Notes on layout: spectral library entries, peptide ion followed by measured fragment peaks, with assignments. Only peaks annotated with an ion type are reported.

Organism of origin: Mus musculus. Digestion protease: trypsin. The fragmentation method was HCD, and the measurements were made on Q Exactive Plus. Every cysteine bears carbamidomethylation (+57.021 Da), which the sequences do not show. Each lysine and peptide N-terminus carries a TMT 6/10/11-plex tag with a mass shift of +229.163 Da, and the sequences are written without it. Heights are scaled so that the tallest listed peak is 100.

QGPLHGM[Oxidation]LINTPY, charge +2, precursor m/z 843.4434
110.071	21	imm H
136.075	7	imm Y
171.112	5	int. TP-CO
181.097	4	int. TP-H2O
182.081	3	y1
195.087	3	int. HG
199.107	4	int. TP
205.063	7	int. GM[Oxidation]
216.097	3	int. NT
230.169	30	cleaved tag
279.133	61	y2
318.147	7	int. GM[Oxidation]L
330.233	6	a1
342.122	3	int. HGM[Oxidation]
358.227	13	b1
380.180	7	y3
410.236	93	b6++
415.249	12	b2
474.749	3	b7-H2O++
476.211	5	y4-H2O
483.753	100	b7++
512.302	3	b3
540.295	39	b8++
596.836	9	b9++
597.389	20	a4
625.385	36	b4
653.856	9	b10++
695.375	3	b11-H2O++
734.447	14	a5
762.443	18	b5
819.463	8	b6
902.501	6	b7-CH4SO
966.495	3	b7
1015.582	7	b8-CH4SO
1079.580	3	b8
1128.668	4	b9-CH4SO
1242.710	4	b10-CH4SO
Match probability: 99%

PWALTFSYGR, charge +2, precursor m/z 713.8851
112.087	6	imm R-NH3
120.081	21	imm F
136.075	26	imm Y
158.092	15	y1-NH3
159.091	5	imm W
175.118	34	y1
215.113	12	y2-NH3
230.169	100	cleaved tag
378.175	5	y3-NH3
485.304	12	a2
513.301	17	b2
584.337	22	b3
629.300	6	y5
697.420	14	b4
780.460	5	b5-H2O
798.469	11	b5
843.432	6	y7
914.468	8	y8
1032.571	7	b7
1100.545	8	y9
Match probability: 99%

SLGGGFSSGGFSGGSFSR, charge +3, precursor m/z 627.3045
120.080	100	imm F
145.060	4	int. SG
158.092	5	y1-NH3
175.118	12	y1
202.081	5	int. SGG
207.112	3	int. FS-CO
217.096	3	int. FS-H2O
230.169	17	cleaved tag
235.106	4	int. FS
245.122	4	y2-NH3
262.149	4	y2
274.117	3	int. GFS-H2O
289.112	2	int. SSGG
292.128	2	int. GFS
317.201	8	b1
392.191	3	y3-NH3
409.219	3	y3
430.283	5	b2
487.304	4	b3
496.249	2	y4
544.326	9	b4
553.268	6	y5
573.351	4	a5
601.347	39	b5
610.291	17	y6
679.312	3	y7-H2O
697.322	24	y7
720.419	10	a6
748.414	15	b6
807.451	4	a7
817.433	3	b7-H2O
835.444	5	b7
844.389	5	y8
901.412	5	y9
958.432	5	y10
979.498	2	b9
1036.517	6	b10
1045.460	3	y11
Match probability: 99%

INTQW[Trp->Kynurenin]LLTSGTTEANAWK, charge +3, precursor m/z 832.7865
159.091	8	imm W
171.076	6	int. TS-H2O
185.091	15	int. TT-H2O
186.087	8	int. AN
189.086	4	int. TS
203.102	5	int. TT
215.138	5	int. LT
228.097	9	int. TSG-H2O
230.169	47	cleaved tag
231.097	10	int. TE
246.107	5	int. TSG
257.124	6	int. ANA
302.134	5	int. TEA
315.259	9	a1
343.253	19	b1
376.274	91	y1
457.296	28	b2
530.350	6	a3
540.332	5	b3-H2O
558.343	21	b3
562.353	100	y2
633.390	38	y3
658.406	11	a4
686.401	57	b4
730.405	6	y4-NH3
747.432	44	y4
801.444	4	y5-NH3
818.469	33	y5
876.474	67	b5
947.511	15	y6
961.564	6	a6
989.557	45	b6
1048.558	8	y7
1102.642	25	b7
1149.610	5	y8
1203.689	9	b8
1206.629	6	y9
1394.716	4	y11
Match probability: 90%

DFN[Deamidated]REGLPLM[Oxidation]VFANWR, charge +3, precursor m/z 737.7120
102.055	6	imm E
112.087	6	imm R-NH3
120.081	46	imm F
158.092	14	y1-NH3
159.091	71	imm W
175.118	47	y1
230.169	98	cleaved tag
344.171	8	y2-NH3
345.196	23	b1
475.236	6	y3
492.263	10	b2
531.773	6	b7++
607.290	22	b3
636.842	8	b9++
693.342	13	y5
710.358	6	b10++
716.377	55	parent-CH4SO+++
716.711	100	parent-CH4SO+++ iso1
746.359	7	b4-NH3
792.410	10	y6
875.451	11	y7-CH4SO
932.427	8	b6-NH3
1085.585	14	y9-CH4SO
Match probability: 99%